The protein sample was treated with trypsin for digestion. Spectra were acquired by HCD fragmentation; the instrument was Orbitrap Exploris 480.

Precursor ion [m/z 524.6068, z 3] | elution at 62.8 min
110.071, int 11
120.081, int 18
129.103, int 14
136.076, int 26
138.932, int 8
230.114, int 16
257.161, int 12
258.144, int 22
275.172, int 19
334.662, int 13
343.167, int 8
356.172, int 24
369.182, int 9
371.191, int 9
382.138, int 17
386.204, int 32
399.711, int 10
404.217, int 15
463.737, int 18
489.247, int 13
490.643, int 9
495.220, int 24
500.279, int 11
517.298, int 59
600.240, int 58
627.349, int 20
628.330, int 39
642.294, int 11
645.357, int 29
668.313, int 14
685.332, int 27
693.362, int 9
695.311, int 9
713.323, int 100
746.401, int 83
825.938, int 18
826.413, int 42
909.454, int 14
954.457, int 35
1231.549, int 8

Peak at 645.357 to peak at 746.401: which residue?
The spacing of 101.044 matches threonine (T), whose residue mass is 101.048.

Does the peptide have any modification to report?
Yes. Modification list: deamidation on N4.

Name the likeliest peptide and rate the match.
AFHN(deam)ELLTQLEQK
Estimated confidence: fairly confident
Close rivals: none close

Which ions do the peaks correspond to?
[(110.071, "imm. H"), (120.081, "imm. F"), (129.103, "y1-H2O"), (230.114, "internal-TQ"), (257.161, "y2-H2O"), (258.144, "y2-NH3"), (275.172, "y2"), (356.172, "b3"), (371.191, "internal-QLE"), (382.138, "internal-HN(deam)E"), (386.204, "y3-H2O"), (404.217, "y3"), (495.220, "internal-HN(deam)EL"), (500.279, "y4-NH3"), (517.298, "y4"), (600.240, "b5"), (627.349, "y5-H2O"), (628.330, "y5-NH3"), (645.357, "y5"), (685.332, "a6"), (695.311, "b6-H2O"), (713.323, "b6"), (746.401, "y6"), (826.413, "b7"), (909.454, "b8-H2O")]